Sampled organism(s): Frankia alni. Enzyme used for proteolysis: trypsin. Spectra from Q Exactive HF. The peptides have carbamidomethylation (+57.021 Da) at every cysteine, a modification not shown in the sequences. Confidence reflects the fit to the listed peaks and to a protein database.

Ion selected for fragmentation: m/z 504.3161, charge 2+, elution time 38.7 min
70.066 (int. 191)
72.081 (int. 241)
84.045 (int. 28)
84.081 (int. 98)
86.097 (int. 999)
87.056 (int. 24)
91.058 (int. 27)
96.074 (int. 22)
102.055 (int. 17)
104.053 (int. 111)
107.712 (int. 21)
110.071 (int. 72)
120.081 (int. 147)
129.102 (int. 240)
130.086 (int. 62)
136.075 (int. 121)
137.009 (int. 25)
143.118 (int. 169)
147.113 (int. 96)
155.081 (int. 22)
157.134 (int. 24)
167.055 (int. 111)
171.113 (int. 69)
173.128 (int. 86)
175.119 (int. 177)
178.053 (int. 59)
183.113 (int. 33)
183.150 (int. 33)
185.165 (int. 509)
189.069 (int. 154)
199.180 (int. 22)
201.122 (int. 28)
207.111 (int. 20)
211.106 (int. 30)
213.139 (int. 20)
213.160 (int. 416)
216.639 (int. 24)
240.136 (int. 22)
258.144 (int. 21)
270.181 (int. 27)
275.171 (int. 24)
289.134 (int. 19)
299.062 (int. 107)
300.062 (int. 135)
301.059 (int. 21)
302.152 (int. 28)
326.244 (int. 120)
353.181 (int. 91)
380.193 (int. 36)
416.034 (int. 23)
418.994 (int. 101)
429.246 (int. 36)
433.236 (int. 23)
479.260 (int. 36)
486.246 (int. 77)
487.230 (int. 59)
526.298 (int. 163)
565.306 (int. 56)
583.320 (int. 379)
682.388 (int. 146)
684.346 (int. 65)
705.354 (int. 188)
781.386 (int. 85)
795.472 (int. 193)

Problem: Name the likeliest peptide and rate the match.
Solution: LVLVGPPGAGK
Probability: 99%

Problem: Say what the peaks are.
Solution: 70.066 Imm-P | 72.081 Imm-V | 84.081 Imm-K-NH3 | 86.097 Imm-L/I | 129.102 y1-H2O | 130.086 y1-NH3 | 147.113 y1 | 155.081 internal GP | 185.165 a2 | 213.160 b2 | 258.144 y3-NH3 | 270.181 internal LVG | 275.171 y3 | 326.244 b3 | 380.193 internal PPGAG | 429.246 y5 | 526.298 y6 | 583.320 y7 | 682.388 y8 | 795.472 y9

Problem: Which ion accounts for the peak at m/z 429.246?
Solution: m/z 429.246 is due to y5, that is, the last 5 residues (PGAGK), charge 1+.